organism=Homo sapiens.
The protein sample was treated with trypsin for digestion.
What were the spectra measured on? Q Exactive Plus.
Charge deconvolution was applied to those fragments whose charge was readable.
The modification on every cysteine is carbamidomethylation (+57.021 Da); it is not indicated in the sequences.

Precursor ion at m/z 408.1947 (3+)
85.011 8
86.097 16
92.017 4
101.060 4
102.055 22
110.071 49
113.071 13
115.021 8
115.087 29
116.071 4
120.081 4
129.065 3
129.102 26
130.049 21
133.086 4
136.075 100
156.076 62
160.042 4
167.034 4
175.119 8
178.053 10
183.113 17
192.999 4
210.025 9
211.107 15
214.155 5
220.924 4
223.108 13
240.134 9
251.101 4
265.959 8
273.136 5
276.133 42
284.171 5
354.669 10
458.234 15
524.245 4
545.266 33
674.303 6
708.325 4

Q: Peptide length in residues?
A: Peptide length = 10 residues.

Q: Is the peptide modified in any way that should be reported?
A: No, none to report.

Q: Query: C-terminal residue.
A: R (arginine).

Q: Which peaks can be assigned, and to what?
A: a1 (102.055) | imm(Y) (136.075) | y1 (175.119) | b3(2+) (211.107) | b2-H2O (240.134) | y5(2+) (273.136) | y4 (458.234) | y5 (545.266) | y6 (674.303)

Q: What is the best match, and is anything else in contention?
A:
- EKYQESPEGR - 0.99

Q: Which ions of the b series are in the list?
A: b3.

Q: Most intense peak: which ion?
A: You are looking at imm(Y) at m/z 136.075, which corresponds to the immonium ion of tyrosine.